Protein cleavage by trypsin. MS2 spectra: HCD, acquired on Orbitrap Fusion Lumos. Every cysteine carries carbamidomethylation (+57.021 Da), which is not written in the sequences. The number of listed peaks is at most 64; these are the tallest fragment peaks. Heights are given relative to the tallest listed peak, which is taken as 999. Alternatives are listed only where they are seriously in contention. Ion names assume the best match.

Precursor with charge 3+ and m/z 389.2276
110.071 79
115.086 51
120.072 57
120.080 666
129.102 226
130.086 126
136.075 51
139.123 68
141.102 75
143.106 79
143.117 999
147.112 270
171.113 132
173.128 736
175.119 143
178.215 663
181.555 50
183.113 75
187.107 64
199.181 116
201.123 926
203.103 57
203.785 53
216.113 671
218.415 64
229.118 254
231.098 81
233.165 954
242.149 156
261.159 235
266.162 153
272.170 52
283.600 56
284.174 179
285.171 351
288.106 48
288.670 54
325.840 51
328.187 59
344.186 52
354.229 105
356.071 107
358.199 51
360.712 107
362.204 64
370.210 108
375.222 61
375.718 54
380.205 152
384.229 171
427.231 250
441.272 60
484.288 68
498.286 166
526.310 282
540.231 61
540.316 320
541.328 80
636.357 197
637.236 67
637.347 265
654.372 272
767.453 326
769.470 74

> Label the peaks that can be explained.
110.071 [H immonium], 129.102 [y1-H2O], 130.086 [y1-NH3], 143.117 [a2], 147.112 [y1], 171.113 [b2], 266.162 [y2-H2O], 284.174 [y2], 328.187 [internal-VDL], 375.718 [y5-NH3²⁺], 384.229 [y5²⁺], 441.272 [internal-VDLI], 484.288 [internal-IQK[+114.0429]], 498.286 [y7²⁺], 526.310 [y3], 636.357 [y4-H2O], 637.347 [y4-NH3], 654.372 [y4], 767.453 [y5]

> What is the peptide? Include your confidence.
{"AVDLIQK[+114.0429]HK": 0.99}